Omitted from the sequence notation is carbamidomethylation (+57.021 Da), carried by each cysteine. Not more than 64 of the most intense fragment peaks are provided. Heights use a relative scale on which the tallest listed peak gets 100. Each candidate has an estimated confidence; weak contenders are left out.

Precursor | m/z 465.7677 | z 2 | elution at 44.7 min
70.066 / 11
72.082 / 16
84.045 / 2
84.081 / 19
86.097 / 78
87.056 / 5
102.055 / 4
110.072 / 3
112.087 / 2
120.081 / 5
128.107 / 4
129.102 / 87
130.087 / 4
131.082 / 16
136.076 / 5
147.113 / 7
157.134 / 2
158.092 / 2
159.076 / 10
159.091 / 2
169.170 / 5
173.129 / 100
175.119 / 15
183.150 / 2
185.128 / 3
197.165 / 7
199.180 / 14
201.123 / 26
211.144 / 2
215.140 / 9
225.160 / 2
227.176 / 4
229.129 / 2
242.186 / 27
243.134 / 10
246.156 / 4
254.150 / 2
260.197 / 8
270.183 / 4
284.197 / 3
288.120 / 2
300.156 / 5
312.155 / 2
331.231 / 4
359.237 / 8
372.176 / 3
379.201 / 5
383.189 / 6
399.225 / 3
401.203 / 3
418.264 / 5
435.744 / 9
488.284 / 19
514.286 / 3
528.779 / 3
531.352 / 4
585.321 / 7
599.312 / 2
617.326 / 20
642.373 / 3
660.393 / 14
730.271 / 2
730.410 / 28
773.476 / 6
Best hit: SILEEIAR [99%]
Modified residues: none
Molecular formula: C40H71N11O14
Cleavages seen: 6 of 7
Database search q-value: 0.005
Organism: Streptomyces peucetius
Observed mass: 929.521 Da
Fragment assignments:
70.066 / 11 "unknown"
72.082 / 16 "unknown"
84.045 / 2 "E-H2O immonium"
84.081 / 19 "unknown"
86.097 / 78 "L/I immonium"
87.056 / 5 "unknown"
102.055 / 4 "E immonium"
110.072 / 3 "unknown"
112.087 / 2 "R-NH3 immonium"
120.081 / 5 "unknown"
128.107 / 4 "unknown"
129.102 / 87 "unknown"
130.087 / 4 "unknown"
131.082 / 16 "unknown"
136.076 / 5 "unknown"
147.113 / 7 "unknown"
157.134 / 2 "IA-CO internal"
158.092 / 2 "y1-NH3"
159.076 / 10 "unknown"
159.091 / 2 "unknown"
169.170 / 5 "unknown"
173.129 / 100 "a2"
175.119 / 15 "y1"
183.150 / 2 "unknown"
185.128 / 3 "IA internal"
197.165 / 7 "unknown"
199.180 / 14 "IL-CO internal"
201.123 / 26 "b2"
211.144 / 2 "unknown"
215.140 / 9 "LE-CO internal"
225.160 / 2 "unknown"
227.176 / 4 "IL internal"
229.129 / 2 "y2-NH3"
242.186 / 27 "unknown"
243.134 / 10 "LE internal"
246.156 / 4 "y2"
254.150 / 2 "unknown"
260.197 / 8 "unknown"
270.183 / 4 "unknown"
284.197 / 3 "unknown"
288.120 / 2 "unknown"
300.156 / 5 "unknown"
312.155 / 2 "unknown"
331.231 / 4 "unknown"
359.237 / 8 "y3"
372.176 / 3 "LEE internal"
379.201 / 5 "unknown"
383.189 / 6 "unknown"
399.225 / 3 "unknown"
401.203 / 3 "unknown"
418.264 / 5 "unknown"
435.744 / 9 "unknown"
488.284 / 19 "y4"
514.286 / 3 "unknown"
528.779 / 3 "unknown"
531.352 / 4 "unknown"
585.321 / 7 "unknown"
599.312 / 2 "y5-H2O"
617.326 / 20 "y5"
642.373 / 3 "unknown"
660.393 / 14 "unknown"
730.271 / 2 "unknown"
730.410 / 28 "y6"
773.476 / 6 "unknown"

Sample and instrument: The sample was taken from Streptomyces peucetius subsp. caesius. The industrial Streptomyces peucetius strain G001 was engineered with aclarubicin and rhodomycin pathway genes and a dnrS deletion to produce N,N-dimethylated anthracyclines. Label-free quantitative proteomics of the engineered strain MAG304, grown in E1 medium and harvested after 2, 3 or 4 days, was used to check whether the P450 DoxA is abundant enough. The peptides result from digestion with trypsin. The instrument was Q Exactive HF, and the fragmentation method was HCD.